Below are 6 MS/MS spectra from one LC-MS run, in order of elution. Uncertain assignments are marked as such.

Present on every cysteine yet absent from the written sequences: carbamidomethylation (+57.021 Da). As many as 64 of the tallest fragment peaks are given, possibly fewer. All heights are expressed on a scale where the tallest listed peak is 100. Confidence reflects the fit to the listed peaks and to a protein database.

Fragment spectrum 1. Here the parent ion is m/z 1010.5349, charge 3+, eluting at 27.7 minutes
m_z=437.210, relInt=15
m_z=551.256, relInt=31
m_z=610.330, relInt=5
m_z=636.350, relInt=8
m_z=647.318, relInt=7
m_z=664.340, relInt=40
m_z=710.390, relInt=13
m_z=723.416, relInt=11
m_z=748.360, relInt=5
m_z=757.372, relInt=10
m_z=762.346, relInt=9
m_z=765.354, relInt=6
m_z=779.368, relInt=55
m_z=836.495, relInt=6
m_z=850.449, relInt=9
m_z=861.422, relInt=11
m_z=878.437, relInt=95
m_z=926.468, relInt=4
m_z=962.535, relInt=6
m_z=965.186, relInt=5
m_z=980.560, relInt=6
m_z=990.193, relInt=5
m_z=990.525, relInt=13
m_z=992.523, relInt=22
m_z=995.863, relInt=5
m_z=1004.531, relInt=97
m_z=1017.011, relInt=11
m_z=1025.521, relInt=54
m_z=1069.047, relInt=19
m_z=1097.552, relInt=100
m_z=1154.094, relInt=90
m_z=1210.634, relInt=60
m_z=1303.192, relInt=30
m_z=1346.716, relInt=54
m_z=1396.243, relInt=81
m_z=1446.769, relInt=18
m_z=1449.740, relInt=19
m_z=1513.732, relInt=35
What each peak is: none made
Possible peptides: no reliable match
Observed mass: 3028.583 Da

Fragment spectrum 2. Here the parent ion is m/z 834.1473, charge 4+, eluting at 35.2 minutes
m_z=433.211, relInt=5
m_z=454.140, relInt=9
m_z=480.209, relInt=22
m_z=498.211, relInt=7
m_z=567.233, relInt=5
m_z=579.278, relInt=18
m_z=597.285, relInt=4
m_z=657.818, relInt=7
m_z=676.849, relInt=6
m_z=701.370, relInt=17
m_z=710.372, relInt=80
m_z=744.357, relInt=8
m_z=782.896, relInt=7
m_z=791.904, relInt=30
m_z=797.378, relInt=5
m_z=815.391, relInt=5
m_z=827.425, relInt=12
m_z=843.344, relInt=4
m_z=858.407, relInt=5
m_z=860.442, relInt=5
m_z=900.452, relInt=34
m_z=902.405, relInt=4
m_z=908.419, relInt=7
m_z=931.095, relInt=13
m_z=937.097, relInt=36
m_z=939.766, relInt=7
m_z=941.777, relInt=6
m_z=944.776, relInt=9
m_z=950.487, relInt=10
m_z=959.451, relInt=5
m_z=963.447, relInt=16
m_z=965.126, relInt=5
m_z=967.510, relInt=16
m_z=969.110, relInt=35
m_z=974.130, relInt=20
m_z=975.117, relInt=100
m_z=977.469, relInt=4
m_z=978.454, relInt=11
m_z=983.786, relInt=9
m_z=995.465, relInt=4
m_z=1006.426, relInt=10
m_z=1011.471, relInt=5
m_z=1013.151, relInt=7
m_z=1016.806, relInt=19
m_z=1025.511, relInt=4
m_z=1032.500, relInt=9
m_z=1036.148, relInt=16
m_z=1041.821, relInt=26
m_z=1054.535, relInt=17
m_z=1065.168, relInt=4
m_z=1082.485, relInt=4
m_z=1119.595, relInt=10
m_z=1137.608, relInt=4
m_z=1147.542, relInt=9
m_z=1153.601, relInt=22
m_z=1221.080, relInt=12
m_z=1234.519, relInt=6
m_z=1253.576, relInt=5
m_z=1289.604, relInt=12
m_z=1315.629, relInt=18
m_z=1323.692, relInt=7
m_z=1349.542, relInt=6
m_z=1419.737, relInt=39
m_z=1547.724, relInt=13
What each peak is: none made
Possible peptides: unknown
Observed mass: 3332.560 Da

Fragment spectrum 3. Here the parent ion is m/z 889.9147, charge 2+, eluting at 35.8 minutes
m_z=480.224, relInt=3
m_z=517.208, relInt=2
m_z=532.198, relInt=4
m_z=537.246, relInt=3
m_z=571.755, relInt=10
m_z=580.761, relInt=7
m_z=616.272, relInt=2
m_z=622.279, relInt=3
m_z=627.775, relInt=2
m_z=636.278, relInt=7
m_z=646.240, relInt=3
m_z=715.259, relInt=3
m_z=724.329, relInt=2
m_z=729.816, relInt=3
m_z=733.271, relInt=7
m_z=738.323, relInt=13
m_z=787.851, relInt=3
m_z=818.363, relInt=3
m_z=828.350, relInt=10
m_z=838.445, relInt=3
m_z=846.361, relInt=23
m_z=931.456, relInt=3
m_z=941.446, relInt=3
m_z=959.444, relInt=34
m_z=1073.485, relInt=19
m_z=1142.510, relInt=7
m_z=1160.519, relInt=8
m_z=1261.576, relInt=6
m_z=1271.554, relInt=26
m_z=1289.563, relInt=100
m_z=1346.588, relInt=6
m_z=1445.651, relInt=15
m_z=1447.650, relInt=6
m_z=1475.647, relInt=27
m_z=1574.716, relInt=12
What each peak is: none made
Possible peptides: unassigned
Observed mass: 1777.815 Da

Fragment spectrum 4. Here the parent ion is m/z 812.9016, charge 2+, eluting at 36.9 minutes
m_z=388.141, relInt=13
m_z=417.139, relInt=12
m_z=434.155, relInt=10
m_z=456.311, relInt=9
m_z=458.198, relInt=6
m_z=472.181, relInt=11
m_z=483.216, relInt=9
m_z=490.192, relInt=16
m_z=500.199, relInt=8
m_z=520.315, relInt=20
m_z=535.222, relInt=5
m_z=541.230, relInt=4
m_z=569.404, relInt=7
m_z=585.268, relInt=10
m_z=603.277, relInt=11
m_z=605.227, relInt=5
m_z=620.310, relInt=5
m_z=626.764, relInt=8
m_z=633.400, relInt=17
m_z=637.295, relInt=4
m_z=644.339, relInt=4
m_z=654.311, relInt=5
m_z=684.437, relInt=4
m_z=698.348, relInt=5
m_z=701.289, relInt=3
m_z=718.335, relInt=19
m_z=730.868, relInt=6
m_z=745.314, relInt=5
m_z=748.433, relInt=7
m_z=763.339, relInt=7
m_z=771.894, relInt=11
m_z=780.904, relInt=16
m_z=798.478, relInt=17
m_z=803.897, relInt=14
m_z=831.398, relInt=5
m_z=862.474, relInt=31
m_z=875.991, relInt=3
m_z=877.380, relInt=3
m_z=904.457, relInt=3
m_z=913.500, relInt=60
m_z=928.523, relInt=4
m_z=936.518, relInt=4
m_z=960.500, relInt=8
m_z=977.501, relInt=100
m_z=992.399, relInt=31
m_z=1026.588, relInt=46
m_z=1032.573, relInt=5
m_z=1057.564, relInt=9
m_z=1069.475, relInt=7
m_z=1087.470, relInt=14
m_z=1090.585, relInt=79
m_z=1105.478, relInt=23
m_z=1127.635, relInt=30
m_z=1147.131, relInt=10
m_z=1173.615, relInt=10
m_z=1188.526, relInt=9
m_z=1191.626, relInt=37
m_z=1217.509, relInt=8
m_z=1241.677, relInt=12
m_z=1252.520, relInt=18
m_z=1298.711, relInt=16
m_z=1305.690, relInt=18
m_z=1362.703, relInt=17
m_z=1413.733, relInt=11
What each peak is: none made
Possible peptides: unidentified
Observed mass: 1623.789 Da

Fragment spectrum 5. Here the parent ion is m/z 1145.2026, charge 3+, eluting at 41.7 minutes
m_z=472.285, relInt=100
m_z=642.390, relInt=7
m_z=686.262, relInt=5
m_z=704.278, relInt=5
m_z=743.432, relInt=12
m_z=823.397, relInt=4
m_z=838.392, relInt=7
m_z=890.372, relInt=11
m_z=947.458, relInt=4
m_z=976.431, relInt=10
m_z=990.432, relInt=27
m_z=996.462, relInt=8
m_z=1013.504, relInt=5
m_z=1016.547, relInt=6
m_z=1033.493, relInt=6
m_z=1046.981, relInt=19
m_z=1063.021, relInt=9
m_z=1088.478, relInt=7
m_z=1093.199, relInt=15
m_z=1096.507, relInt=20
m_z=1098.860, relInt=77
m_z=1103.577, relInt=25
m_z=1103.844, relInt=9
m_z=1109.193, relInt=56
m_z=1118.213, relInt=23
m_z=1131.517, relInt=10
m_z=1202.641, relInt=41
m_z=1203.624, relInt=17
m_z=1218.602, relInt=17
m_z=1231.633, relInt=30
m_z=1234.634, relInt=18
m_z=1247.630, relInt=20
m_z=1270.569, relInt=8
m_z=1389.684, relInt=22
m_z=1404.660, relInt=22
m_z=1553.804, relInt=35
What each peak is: none made
Possible peptides: unknown
Observed mass: 3432.586 Da

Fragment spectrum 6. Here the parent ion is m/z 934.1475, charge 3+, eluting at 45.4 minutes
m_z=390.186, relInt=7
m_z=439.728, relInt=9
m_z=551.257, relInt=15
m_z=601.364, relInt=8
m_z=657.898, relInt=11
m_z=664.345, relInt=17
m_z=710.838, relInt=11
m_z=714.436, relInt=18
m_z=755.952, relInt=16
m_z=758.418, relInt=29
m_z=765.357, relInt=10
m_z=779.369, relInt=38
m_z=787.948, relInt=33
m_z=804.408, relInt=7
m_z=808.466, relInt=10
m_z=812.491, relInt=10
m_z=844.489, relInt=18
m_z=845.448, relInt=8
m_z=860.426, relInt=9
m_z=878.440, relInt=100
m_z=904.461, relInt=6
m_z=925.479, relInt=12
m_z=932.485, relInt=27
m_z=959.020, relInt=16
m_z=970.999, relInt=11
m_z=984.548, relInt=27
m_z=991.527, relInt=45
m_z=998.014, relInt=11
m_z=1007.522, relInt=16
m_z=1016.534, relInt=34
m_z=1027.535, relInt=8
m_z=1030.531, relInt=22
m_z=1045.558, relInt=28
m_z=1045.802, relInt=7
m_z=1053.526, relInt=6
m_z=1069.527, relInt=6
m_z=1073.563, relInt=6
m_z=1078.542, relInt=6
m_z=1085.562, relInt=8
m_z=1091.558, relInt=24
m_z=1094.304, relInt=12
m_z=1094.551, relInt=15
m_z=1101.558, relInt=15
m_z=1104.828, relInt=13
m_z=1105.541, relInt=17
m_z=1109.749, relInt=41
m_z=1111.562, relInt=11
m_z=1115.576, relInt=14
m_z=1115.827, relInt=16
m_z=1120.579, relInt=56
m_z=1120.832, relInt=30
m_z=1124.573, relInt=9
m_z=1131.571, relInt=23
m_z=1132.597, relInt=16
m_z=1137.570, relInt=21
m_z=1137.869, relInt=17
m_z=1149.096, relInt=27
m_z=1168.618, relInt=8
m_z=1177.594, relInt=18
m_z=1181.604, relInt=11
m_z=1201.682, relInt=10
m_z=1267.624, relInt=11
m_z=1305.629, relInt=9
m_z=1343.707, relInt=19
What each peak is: none made
Possible peptides: no confident match
Observed mass: 2799.421 Da

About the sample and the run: Sample organism: Arabidopsis thaliana. Digestion protease: trypsin. The measurements were made on Q Exactive.